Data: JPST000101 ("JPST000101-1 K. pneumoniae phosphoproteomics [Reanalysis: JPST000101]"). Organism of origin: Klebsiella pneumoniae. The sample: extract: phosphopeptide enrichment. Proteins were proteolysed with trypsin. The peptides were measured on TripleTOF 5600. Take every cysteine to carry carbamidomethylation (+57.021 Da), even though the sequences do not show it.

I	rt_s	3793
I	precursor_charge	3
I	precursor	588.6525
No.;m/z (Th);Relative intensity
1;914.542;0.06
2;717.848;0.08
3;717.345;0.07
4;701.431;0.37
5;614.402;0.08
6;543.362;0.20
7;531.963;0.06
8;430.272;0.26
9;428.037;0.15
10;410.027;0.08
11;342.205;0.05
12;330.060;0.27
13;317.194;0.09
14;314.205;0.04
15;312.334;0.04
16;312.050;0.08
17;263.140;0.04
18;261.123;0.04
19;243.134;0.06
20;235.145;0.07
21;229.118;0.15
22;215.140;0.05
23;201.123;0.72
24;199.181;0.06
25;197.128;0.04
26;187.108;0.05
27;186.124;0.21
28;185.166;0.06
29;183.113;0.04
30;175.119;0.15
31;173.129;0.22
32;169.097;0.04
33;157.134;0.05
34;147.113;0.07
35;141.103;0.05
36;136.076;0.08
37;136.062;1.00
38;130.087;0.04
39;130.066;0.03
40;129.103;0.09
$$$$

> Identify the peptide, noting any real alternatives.
1. TVLAGQS[Phospho]LGGVSALIAAR [0.99]

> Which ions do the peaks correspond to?
175.119 -> y1 | 317.194 -> y3 | 430.272 -> y4 | 543.362 -> y5 | 614.402 -> y6 | 701.431 -> y7 | 914.542 -> y10 | 201.123 -> b2 | 314.205 -> b3 | 183.113 -> b2-H2O | 173.129 -> a2 | 169.097 -> int VS-H2O | 187.108 -> int VS

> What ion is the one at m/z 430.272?
The peak at m/z 430.272 is assigned to y4, which represents the last 4 residues (IAAR), charge 1+.

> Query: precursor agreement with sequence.
By calculation the m/z is 588.6520, which means an error of +0.8 ppm.

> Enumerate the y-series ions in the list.
y1, y3, y4, y5, y6, y7 and y10.